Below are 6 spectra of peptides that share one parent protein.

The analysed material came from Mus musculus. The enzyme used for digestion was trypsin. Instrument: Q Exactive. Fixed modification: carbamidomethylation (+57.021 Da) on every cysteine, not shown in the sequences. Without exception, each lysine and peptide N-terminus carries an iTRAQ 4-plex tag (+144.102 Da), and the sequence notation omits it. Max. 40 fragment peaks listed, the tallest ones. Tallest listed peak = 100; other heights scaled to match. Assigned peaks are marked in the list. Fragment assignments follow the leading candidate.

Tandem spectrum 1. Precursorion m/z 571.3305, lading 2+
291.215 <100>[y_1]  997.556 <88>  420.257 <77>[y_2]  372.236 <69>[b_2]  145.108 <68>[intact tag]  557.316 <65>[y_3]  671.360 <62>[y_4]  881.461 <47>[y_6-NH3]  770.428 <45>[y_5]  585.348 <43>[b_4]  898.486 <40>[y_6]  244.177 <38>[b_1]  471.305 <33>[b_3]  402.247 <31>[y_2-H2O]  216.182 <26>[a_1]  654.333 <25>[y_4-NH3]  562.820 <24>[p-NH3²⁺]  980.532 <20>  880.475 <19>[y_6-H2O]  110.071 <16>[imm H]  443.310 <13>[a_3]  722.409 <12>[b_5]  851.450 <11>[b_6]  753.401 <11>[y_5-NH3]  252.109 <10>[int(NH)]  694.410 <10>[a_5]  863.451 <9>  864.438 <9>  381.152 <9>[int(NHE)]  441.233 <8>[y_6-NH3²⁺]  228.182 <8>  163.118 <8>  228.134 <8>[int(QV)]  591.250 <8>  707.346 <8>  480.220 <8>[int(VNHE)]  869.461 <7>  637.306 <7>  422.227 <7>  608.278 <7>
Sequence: VQVNHEK
Match confidence: 99%

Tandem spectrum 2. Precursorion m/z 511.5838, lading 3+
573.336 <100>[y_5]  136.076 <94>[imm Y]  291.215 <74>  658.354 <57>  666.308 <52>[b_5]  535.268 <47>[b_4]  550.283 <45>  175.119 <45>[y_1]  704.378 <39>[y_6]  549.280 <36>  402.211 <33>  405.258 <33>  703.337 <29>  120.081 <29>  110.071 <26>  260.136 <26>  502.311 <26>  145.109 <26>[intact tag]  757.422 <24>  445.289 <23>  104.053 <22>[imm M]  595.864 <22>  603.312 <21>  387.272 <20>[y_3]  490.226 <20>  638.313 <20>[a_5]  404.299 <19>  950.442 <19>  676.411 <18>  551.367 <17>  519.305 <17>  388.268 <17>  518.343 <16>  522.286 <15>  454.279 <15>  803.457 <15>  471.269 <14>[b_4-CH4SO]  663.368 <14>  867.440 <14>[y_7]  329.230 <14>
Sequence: M[Oxidation]VSGMYMGELVR
Match confidence: 98%

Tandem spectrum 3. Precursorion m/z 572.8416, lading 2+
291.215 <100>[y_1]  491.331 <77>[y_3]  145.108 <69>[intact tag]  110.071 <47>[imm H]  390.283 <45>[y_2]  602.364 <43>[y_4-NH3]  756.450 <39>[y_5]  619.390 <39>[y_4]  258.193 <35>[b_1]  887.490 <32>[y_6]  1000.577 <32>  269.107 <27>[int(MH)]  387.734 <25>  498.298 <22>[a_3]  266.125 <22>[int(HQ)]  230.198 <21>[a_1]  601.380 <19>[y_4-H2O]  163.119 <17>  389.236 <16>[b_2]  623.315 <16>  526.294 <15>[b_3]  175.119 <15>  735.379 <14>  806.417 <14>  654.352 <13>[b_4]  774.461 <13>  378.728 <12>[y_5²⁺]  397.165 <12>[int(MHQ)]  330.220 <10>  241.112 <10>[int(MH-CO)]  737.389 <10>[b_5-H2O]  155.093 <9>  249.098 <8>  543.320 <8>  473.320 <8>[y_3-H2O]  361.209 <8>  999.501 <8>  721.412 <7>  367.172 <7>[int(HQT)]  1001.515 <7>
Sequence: IMHQTVK
Match confidence: 99%

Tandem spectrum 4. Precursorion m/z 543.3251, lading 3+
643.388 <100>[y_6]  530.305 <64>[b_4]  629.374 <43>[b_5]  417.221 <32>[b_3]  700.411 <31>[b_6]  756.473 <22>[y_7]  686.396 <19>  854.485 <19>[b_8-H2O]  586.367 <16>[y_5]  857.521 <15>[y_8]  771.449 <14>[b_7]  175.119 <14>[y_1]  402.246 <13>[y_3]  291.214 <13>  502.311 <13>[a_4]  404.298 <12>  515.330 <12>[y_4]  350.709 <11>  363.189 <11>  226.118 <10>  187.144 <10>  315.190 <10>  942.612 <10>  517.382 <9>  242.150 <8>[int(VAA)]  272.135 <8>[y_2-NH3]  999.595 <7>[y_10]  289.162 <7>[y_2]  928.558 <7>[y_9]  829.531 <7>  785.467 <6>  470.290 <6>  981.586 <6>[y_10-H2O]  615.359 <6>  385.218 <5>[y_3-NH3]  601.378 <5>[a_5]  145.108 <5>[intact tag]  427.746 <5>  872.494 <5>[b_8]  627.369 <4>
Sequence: SANLVAATLGAILNR
Match confidence: 99%

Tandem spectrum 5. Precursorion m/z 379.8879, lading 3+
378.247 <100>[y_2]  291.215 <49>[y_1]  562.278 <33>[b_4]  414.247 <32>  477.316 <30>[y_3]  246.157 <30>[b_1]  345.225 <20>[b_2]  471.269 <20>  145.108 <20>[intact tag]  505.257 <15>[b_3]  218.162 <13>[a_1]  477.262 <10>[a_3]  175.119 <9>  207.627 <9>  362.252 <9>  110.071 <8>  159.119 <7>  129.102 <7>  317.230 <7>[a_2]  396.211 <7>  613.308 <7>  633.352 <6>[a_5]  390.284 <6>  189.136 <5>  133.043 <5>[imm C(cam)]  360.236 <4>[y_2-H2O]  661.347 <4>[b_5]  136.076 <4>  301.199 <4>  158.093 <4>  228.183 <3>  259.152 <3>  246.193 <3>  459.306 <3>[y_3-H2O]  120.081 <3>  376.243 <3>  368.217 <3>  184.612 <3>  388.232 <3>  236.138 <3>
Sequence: TVCGVVSK
Match confidence: 99%

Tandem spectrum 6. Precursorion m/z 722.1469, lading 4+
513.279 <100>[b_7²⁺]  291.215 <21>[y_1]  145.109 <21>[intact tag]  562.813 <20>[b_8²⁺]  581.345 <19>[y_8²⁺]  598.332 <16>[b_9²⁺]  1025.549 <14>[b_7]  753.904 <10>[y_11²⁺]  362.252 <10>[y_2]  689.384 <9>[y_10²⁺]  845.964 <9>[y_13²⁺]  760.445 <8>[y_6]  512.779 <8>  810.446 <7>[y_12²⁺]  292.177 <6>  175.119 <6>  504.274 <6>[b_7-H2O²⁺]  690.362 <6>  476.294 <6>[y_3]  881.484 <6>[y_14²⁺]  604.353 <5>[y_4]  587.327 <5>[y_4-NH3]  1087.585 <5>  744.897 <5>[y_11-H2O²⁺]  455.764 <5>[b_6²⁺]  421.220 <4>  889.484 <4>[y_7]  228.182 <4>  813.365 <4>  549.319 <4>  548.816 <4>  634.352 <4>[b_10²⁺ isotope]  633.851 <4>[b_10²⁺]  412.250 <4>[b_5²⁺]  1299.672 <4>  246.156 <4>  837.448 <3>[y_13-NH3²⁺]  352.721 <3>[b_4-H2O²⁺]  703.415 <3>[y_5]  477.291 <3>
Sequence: GKFTTSDVAAIETDKEGVQNAK
Match confidence: 99%

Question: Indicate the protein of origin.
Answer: Hexokinase-1 (Hk1, P17710).

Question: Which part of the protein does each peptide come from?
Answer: VQVNHEK (151-157), MVSGMYMGELVR (352-363), GKFTTSDVAAIETDKEGVQNAK (388-409), SANLVAATLGAILNR (438-452), TVCGVVSK (877-884), IMHQTVK (930-936).

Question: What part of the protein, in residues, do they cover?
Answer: They cover 7% of the protein, 71 of its 974 residues.